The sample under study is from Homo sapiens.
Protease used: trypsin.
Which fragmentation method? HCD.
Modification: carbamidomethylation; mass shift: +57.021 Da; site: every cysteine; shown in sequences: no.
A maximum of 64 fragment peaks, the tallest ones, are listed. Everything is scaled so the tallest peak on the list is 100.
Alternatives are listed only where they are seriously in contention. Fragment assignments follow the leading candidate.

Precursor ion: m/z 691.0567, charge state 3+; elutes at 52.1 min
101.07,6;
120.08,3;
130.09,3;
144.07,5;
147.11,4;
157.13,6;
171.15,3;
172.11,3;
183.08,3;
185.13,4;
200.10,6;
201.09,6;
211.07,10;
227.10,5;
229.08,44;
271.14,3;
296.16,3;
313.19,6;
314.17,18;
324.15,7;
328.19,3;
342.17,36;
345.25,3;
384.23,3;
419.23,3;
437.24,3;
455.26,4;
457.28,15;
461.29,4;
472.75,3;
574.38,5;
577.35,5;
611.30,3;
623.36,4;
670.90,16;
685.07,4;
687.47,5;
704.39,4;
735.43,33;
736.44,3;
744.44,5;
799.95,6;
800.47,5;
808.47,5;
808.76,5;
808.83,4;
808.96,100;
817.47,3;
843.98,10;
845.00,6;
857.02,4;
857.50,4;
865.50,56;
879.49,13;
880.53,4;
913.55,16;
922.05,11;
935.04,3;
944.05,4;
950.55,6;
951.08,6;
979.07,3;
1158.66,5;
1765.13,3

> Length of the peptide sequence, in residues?
18 residues.

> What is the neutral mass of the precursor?
(m/z − 1.00728) × 3 = 2070.148 Da.

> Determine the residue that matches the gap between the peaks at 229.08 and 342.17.
The match is leucine or isoleucine (L/I): gap 113.09, residue mass 113.08.

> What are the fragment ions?
120.08 is imm(F) | 130.09 is y1-NH3 | 144.07 is a1 | 147.11 is y1 | 172.11 is y3-NH3++ | 201.09 is a2 | 211.07 is b2-H2O | 227.10 is internal-PE | 229.08 is b2 | 314.17 is a3 | 324.15 is b3-H2O | 342.17 is b3 | 437.24 is b4-H2O | 457.28 is y8++ | 670.90 is y12++ | 735.43 is y13++ | 799.95 is y14-H2O++ | 808.96 is y14++ | 865.50 is y15++ | 913.55 is y8 | 922.05 is y16++ | 950.55 is y17++

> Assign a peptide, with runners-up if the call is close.
[+42.0106]-EGLLFEGRITPELLTRGK
Posterior probability: 99%

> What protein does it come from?
Hexokinase-1 (HK1, P19367), residues 316 to 333.

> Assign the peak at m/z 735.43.
That's y13++ at m/z 735.43, in other words the last 13 residues (EGRITPELLTRGK), charge 2+.